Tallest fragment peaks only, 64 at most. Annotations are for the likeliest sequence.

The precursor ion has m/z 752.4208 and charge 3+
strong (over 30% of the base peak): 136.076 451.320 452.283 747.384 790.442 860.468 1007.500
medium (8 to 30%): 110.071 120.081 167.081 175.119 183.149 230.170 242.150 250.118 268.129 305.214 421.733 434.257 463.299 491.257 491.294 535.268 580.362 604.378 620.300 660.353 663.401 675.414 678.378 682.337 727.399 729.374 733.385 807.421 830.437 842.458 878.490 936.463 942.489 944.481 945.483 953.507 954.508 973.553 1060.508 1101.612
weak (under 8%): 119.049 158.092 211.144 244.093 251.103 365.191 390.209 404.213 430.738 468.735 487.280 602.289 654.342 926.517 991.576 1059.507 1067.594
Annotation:
| m/z | ion |
|---|---|
| 305.214 | tag ion |
| 434.257 | b1 |
| 451.320 | y1 |
| 580.362 | y2 |
| 660.353 | b3 |
| 663.401 | y3-CH4SO |
| 727.399 | y3 |
| 729.374 | b4-H2O |
| 747.384 | b4 |
| 842.458 | b5-H2O |
| 860.468 | b5 |
| 878.490 | y5-CH4SO |
| 942.489 | y5 |
| 973.553 | b6 |
| 991.576 | y6-CH4SO |
| 1101.612 | b7 |
Best candidate: [TMTpro]-EPESILQVLSQM[Oxidation]EK[TMTpro]
Estimated confidence: firm, 99%
Modified residues: a TMTpro tag on the N-terminus, oxidation on M12 and a TMTpro tag on K14
Formula: C86[13C]14H169N19[15N]4O32S
Calculated monoisotopic mass: 2254.2376 Da
Mass error: +1.3 ppm
Explained intensity: 27%
Bond coverage: 10 of 13
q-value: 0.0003
Protein match: Aspartate aminotransferase, cytoplasmic (GOT1, P17174)
Probable co-eluting peptide: [TMTpro]-WLADYLQDNPIETSGAR (3+, m/z 751.72): y1 175.119, y4 390.209, y5 491.257, b2 604.378, y6 620.300, b3 675.414, y7 733.385, b4 790.442, y8 830.437, y9 944.481, b5 953.507, y10 1059.507

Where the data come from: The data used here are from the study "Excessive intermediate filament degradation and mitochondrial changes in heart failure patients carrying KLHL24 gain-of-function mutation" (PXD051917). Derived from Homo sapiens. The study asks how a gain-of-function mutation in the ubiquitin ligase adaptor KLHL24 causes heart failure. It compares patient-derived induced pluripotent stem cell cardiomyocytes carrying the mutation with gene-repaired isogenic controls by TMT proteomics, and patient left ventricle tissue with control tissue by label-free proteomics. The digesting enzyme was trypsin. Fragmentation by HCD; spectra measured on Orbitrap Exploris 480.